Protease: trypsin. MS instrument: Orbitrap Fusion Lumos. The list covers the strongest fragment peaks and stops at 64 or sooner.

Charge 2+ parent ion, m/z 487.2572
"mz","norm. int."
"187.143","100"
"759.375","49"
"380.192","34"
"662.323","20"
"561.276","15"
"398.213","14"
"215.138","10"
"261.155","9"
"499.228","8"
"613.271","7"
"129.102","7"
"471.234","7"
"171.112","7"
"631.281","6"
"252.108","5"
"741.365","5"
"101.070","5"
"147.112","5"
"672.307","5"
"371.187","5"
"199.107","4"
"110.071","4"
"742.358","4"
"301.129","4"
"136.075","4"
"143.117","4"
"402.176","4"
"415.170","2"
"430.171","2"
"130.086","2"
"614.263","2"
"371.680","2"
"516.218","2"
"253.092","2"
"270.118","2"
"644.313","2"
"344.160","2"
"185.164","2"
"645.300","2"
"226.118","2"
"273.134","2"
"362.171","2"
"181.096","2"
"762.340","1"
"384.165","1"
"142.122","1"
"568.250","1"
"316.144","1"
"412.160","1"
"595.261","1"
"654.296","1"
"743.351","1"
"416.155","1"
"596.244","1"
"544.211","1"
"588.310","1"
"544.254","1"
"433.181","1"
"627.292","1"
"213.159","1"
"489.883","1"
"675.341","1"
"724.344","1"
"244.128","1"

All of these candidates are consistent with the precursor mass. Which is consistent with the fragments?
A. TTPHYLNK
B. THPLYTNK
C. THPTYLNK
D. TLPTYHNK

Answer: D
A count of matched b and y ions gives 2 for A, 2 for B, 2 for C and 8 for D.

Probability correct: 99%
Interpreted peaks: immonium H (110.071), y1-H2O (129.102), y1-NH3 (130.086), immonium Y (136.075), y1 (147.112), int(PT-CO) (171.112), int(PT-H2O) (181.096), a2 (187.143), int(PT) (199.107), b2 (215.138), y2-NH3 (244.128), int(HN) (252.108), y2 (261.155), int(YH-CO) (273.134), int(YH) (301.129), int(PTY-H2O) (344.160), int(PTY) (362.171), y6-H2O++ (371.187), y6-NH3++ (371.680), y6++ (380.192), int(TYH-H2O) (384.165), y3 (398.213), int(TYH) (402.176), int(YHN) (415.170), int(PTYH) (499.228), int(TYHN) (516.218), y4-NH3 (544.254), y4 (561.276), int(PTYHN) (613.271), y5-H2O (644.313), y5-NH3 (645.300), y5 (662.323), y6-H2O (741.365), y6 (759.375)